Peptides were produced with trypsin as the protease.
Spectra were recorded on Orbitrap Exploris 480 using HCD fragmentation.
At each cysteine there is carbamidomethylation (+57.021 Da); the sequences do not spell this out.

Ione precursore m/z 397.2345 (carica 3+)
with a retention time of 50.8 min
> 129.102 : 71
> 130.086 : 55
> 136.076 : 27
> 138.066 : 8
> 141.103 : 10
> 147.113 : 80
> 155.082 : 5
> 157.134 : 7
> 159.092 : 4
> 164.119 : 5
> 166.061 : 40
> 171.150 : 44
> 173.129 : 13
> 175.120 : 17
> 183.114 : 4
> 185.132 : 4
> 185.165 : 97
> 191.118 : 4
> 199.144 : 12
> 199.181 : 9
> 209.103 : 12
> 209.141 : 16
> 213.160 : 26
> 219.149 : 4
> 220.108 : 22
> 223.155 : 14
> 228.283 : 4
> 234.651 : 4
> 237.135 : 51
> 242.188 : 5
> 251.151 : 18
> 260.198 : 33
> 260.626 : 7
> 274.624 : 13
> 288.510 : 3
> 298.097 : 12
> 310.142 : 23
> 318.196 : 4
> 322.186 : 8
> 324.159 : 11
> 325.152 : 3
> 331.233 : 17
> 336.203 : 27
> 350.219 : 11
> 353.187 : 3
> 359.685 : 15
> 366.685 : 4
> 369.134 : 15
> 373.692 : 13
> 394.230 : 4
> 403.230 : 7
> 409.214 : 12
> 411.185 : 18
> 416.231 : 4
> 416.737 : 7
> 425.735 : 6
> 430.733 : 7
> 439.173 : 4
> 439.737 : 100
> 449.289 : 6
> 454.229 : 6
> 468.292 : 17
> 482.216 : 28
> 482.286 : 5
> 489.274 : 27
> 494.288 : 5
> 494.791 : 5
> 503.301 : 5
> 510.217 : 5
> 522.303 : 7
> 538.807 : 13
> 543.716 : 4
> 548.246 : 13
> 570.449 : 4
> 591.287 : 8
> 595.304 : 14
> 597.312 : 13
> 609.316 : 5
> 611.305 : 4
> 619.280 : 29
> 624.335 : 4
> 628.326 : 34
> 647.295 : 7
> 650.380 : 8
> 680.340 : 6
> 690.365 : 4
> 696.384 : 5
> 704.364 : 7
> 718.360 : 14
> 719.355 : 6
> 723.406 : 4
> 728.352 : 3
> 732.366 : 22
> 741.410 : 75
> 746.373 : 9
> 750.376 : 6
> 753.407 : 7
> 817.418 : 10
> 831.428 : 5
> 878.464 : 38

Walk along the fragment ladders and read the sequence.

Precursor neutral mass is 1188.682 Da (m/z 397.2345, charge state 3+).

From the C-terminus, the y series, with water plus one proton (19.018) as its origin:
y1 147.113: +128.095 = K
y2 260.198: +113.085 = L/I
y3 331.233: +71.035 = A
y4 468.292: +137.059 = H
y5 628.326: +160.034 = C(+57.02)
y6 741.410: +113.084 = L/I
y7 878.464: +137.054 = H
From the last y ion to the intact peptide (MH+): 311.22 = a stretch of undetermined residues

b series, N-terminal residue first, counted from a proton (1.007):
b2 213.160: +212.153 = a gap (could be L/I + V, in either order)
b4 449.289: +236.129 = a gap (could be H + V, in either order)

Given the precursor mass, the b ion at 213.160 and the y ion at 878.464 break bonds that are 99.07 apart: V

These singly charged ions give only part of the sequence: [212.153]VHLCHALK. Each L may be isoleucine.

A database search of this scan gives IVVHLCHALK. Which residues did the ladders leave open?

212.153 = IV (calculated 212.152)
Whole peptide: calculated 1188.680 Da, measured 1188.682.

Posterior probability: 0.99
Peak annotations: y1 +K 147.113, y2 +L 260.198, y3 +A 331.233, y4 +H 468.292, y4 2+ 234.651, y5 +C 628.326, y6 +L 741.410, y7 +H 878.464, y7 2+ 439.737, y8 2+ +V 489.274, y9 2+ +V 538.807, b2 +IV 213.160, b4 +VH 449.289, b9 2+ 522.303, y1-H2O 129.102, y1-NH3 130.086, y2-H2O 242.188, y5-NH3 611.305, a2 185.165, int. VV-CO 171.150, int. VV 199.144, int. HA 209.103, int. VH-CO 209.141, int. HL-CO 223.155, int. VH 237.135, int. HL 251.151, int. CH 298.097, int. HAL 322.186, int. VVH 336.203, int. VHL 350.219, int. CHA 369.134, int. HLC 411.185, int. LCHA 482.216